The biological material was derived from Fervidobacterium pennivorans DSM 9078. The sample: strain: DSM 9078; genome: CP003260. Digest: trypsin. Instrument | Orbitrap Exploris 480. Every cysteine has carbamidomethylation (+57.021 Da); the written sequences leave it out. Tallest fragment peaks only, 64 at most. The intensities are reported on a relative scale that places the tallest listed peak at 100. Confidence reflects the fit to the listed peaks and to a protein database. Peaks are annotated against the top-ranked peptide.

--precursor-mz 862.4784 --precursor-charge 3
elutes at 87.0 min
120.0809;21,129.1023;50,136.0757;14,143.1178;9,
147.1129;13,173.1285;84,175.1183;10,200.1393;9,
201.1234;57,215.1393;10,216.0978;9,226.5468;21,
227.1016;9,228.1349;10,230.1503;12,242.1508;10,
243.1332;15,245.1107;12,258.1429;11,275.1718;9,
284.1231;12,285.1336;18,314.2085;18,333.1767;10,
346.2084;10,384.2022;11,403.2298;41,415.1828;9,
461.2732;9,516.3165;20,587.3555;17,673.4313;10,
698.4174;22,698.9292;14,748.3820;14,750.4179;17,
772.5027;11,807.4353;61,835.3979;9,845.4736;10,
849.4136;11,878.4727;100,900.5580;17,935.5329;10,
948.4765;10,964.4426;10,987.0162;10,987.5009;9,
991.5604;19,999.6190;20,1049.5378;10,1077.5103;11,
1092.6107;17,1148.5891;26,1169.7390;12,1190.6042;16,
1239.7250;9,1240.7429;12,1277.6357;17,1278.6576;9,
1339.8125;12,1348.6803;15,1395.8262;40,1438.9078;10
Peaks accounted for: Imm-F at 120.08, y1-H2O at 129.10, y1 at 147.11, b2 at 230.15, y2-H2O at 258.14, int PEG at 284.12, y3 at 333.18, y4 at 461.27, y6 at 673.43, y13++ at 698.42, b6 at 748.38, y7 at 772.50, y8 at 900.56, b17-NH3++ at 948.48, y9 at 999.62, y11 at 1169.74, b10 at 1190.60, y13 at 1395.83
Assignment: TKLEEFINSQPEGIVQVLVKGEK (confidence 99%)
Modified residues: none | Elemental formula: C116H193N29O37 | Error: +0.8 ppm | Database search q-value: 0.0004 | Organism: Fervidobacterium pennivorans | Neutral mass: 2584.413 Da | Order taken from the database: T1-K2, L3-F6, I7-Q10, P11-E12, G13-I14, L18-V19, G21-E22
Likely interfering peptide: SILEGDPHSIVEAM(ox)TIAGYAIGAQK (3+, m/z 863.11): b2 at 201.12, y2 at 275.17, b3 at 314.21, y3 at 346.21, y4 at 403.23, y5 at 516.32, y6 at 587.36, y7 at 750.42, y8 at 807.44, b8 at 849.41, y9 at 878.47, y10 at 991.56, y11 at 1092.61, b12 at 1277.64, b13 at 1348.68